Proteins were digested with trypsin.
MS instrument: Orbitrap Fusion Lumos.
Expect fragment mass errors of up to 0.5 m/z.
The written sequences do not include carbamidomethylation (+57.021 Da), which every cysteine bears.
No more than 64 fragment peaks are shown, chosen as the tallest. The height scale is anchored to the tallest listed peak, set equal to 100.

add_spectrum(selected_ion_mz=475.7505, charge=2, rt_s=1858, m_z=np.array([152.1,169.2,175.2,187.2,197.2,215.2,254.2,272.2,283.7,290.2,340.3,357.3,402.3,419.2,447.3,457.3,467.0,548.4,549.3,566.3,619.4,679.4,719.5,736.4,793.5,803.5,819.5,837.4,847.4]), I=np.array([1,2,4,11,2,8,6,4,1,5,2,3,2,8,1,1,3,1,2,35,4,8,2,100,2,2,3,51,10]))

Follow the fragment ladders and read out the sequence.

The precursor m/z of 475.7505 at charge 2+ translates to a neutral mass of 949.486 Da.

From the C-terminus, the y series, with water plus one proton (19.018) as its origin:
y1 175.2: +156.2 = R
y2 290.2: +115.0 = D
y3 419.2: +129.0 = E
y4 566.3: +147.1 = F
y5 679.4: +113.1 = L/I
y6 736.4: +57.0 = G
y7 837.4: +101.0 = T
Last y ion to whole peptide (MH+): 113.1 = L/I

So the match is LTGLFEDR, and its mass works out to 949.487 Da. Telling L from I takes more than these masses.

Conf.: 0.99
Identified fragments:
175.2 y1
290.2 y2
419.2 y3
566.3 y4
679.4 y5
736.4 y6
837.4 y7
215.2 b2
402.3 y3-NH3
719.5 y6-NH3
819.5 y7-H2O
197.2 b2-H2O
254.2 b3-H2O
187.2 a2
357.3 a4
467.0 p-H2O^2